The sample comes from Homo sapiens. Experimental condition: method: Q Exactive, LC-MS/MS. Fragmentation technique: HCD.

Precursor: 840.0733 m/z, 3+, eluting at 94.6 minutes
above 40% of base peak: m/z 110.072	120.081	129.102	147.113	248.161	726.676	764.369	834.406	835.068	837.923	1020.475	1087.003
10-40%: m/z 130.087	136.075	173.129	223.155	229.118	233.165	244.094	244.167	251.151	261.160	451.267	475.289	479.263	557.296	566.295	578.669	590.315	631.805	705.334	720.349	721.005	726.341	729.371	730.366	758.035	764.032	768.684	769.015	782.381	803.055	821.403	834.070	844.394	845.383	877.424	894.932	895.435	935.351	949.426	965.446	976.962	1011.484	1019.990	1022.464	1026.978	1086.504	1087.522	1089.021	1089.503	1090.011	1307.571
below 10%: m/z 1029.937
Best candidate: LDLHSYDLGIENRDATN[Deamidated]DQVTK, 0.98
Modifications: deamidation on N17 | Elemental formula: C106H168N30O41 | Calculated monoisotopic mass: 2517.1983 Da | Matched intensity: 59% | Backbone bonds with an ion: 14 of 21 | Protein match: Isocitrate dehydrogenase [NADP] cytoplasmic (IDH1, O75874) | Location: 37-58 | Organism: Homo sapiens
Peak labels:
  1020.48 y18(2+)
  726.68 y19(3+) iso1
  110.07 imm(H)
  248.16 y2
  129.10 y1-H2O
  147.11 y1
  834.41 prec-NH3(3+)
  837.92 y15(2+)
  726.34 y19(3+)
  479.26 b4
  130.09 y1-NH3
  451.27 a4
  590.32 y5
  251.15 int LH
  475.29 y4
  834.07 prec-H2O(3+)
  976.96 y17(2+)
  844.39 b7
  1022.46 b18(2+)
  229.12 b2
  895.44 y16(2+)
  631.81 y11(2+)
  1086.50 b19(2+)
  566.30 b5
  1011.48 y18-H2O(2+)
  223.16 int LH-CO
  1089.02 y19(2+)
  136.08 imm(Y)
  705.33 y6
  877.42 y8
  821.40 b14(2+)
  244.09 int EN